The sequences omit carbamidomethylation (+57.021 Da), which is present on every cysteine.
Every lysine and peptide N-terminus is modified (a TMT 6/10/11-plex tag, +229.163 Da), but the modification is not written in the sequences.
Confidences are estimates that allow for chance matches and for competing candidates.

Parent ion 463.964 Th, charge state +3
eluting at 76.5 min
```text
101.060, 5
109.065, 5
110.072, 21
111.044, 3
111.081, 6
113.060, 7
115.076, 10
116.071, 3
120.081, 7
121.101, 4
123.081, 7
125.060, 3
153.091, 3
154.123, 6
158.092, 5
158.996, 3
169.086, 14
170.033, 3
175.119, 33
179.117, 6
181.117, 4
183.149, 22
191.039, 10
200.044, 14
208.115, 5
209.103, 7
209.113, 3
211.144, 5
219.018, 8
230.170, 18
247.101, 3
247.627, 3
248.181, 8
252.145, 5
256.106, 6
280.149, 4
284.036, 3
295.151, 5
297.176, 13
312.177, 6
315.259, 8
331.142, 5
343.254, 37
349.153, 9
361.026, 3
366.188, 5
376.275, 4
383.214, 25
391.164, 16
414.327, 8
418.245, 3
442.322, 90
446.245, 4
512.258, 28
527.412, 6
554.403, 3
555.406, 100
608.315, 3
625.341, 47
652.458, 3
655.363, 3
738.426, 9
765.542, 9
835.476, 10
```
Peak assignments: {"imm H": 110.072, "y1-NH3+": 158.092, "y1+": 175.119, "internal-IP-CO": 183.149, "internal-AH": 209.103, "internal-IP": 211.144, "whole tag": 230.170, "y4-H2O++": 247.627, "y2-NH3+": 295.151, "y2+": 312.177, "a1+": 315.259, "b1+": 343.254, "y3-NH3+": 366.188, "y3+": 383.214, "a2+": 414.327, "y7++": 418.245, "b2+": 442.322, "y4+": 512.258, "a3+": 527.412, "b3+": 555.406, "y5-NH3+": 608.315, "y5+": 625.341, "b4+": 652.458, "y6+": 738.426, "b5+": 765.542, "y7+": 835.476}
Top candidate: LVIPILEAHR [confident]
Modified residues: only the fixed ones; Elemental formula: C62[13C]4H113N16[15N]O15; Intensity explained: 69%; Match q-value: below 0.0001; Species: Mus musculus; Measured neutral mass: 1388.870 Da; Residues the ladder does not order: none

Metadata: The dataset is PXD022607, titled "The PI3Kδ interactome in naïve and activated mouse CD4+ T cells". Material from Mus musculus was analysed. Experimental condition: material: CD4+ T cell blasts; extract: streptavidin affinity purification; mixed: p110δ-AviTag vs control pull-down, unstimulated vs TCR-stimulated. Digested with trypsin. Instrument = Q Exactive Plus; fragmentation = HCD.